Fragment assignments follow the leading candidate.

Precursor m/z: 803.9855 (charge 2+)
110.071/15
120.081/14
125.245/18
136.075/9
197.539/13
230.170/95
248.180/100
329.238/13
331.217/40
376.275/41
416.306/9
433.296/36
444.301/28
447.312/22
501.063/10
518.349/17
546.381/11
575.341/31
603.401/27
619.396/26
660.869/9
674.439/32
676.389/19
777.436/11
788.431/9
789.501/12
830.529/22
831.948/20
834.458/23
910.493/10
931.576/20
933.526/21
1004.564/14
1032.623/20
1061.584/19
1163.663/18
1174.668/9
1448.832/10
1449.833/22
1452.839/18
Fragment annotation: 230.170 [whole tag], 331.217 [b1], 376.275 [y1], 416.306 [a2], 433.296 [y2], 444.301 [b2], 546.381 [y3], 575.341 [b3], 603.401 [y4], 674.439 [y5], 676.389 [b4], 777.436 [b5], 830.529 [y7], 834.458 [b6], 931.576 [y8], 933.526 [b7], 1004.564 [b8], 1032.623 [y9], 1061.584 [b9], 1163.663 [y10], 1174.668 [b10]
Suggested sequence: [+229.1629]-TIMTTGVAGIGK[+229.1629]
Conf.: 0.50
Other candidates: [+229.1629]-TLMTTGVAGIGK[+229.1629] 0.50
Mass alone cannot separate the I and L versions.
Measured neutral mass: 1605.956 Da

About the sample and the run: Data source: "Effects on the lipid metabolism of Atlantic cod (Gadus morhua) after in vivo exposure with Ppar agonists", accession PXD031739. Organism(s): Gadus morhua. The sample: material: liver. The sample was digested using trypsin. Fragmentation was carried out by HCD, with Q Exactive as the instrument.